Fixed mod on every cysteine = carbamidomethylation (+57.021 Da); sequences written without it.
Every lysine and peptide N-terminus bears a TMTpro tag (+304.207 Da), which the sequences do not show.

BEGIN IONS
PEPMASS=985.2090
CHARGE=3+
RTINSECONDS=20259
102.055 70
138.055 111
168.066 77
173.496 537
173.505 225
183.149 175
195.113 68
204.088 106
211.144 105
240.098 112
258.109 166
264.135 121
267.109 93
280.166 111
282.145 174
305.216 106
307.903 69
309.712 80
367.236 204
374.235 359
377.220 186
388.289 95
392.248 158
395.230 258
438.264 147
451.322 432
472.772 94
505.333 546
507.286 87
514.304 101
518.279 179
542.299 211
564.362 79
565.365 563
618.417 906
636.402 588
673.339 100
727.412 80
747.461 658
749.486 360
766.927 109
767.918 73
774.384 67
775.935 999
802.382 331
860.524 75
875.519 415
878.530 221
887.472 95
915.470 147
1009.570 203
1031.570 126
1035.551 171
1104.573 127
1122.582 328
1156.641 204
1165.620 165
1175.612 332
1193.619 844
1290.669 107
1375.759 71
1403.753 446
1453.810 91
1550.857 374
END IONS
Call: SLIEQCSAPLPPSIFMELANK
Match probability: 99%
Monoisotopic mass: 2952.5950 Da | Bond coverage: 18 of 20 | Protein: Farnesyl pyrophosphate synthase (Fdps, Q920E5) | Protein's organism: Mus musculus
Marked peaks:
102.055: immonium E
183.149: int(PL-28)
195.113: int(PP)
211.144: int(PL)
240.098: int(EQ-18)
258.109: int(EQ)
264.135: int(PPS-18)
282.145: int(PPS)
305.216: intact tag
392.248: b1
395.230: int(LPPS)
451.322: y1
505.333: b2
542.299: int(PPSIF)
565.365: y2
618.417: b3
636.402: y3
673.339: int(PPSIFM)
727.412: y10^2+
747.461: b4
749.486: y4
766.927: y11-18^2+
775.935: y11^2+
860.524: y5-18
875.519: b5
878.530: y5
1009.570: y6
1035.551: b6
1104.573: b7-18
1122.582: b7
1156.641: y7
1165.620: a8
1175.612: b8-18
1193.619: b8
1290.669: b9
1375.759: a10
1403.753: b10
1453.810: y10
1550.857: y11

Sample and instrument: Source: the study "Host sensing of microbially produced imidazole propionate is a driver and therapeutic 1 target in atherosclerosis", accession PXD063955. Species of origin: Mus musculus. Proteolysis: trypsin. Data were collected with HCD fragmentation on Orbitrap Fusion.